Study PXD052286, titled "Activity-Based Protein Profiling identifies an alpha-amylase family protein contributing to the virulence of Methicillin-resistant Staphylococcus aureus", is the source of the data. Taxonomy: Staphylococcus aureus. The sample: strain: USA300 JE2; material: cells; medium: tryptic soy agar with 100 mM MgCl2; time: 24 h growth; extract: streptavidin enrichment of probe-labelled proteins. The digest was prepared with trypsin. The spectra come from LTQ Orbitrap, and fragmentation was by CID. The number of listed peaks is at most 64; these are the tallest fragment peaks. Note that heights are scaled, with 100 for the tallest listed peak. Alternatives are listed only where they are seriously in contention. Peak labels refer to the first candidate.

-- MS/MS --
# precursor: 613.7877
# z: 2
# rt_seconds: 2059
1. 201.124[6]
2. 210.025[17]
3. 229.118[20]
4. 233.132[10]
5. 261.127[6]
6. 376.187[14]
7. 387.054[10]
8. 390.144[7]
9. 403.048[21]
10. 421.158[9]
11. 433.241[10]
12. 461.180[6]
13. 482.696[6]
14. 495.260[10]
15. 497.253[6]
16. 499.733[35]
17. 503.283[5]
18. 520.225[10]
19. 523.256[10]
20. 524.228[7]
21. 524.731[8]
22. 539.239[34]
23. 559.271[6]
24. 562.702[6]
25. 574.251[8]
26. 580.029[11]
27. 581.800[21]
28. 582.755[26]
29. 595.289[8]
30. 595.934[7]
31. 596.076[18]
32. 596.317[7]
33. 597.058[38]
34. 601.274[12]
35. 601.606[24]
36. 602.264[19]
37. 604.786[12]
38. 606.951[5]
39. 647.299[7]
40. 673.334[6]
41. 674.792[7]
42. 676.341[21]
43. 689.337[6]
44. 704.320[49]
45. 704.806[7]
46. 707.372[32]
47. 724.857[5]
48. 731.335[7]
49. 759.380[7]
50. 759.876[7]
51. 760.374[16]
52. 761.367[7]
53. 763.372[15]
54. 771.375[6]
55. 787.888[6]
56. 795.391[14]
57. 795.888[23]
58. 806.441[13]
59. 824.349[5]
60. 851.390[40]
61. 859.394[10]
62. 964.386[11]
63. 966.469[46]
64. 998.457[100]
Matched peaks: 647.299 y5 | 704.320 y6 | 851.390 y7 | 998.457 y8 | 499.733 y8²⁺ | 229.118 b2 | 376.187 b3 | 523.256 b4 | 824.349 b7 | 201.124 a2 | 495.260 a4 | 604.786 p-H2O²⁺
Leading candidate: VEFFGDEIDR
Confidence in the match: confident, 99%
Alternative assignments: none close
PTMs: none
Elemental formula: C55H79N13O19
Calculated monoisotopic mass: 1225.5615 Da
Mass error: -0.5 ppm
Cleavages seen: 5 of 9
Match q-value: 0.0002
Taxon: Staphylococcus aureus
Measured neutral mass: 1225.561 Da
Order not fixed by the main ion series: V1-E2, D6-E7, I8-R10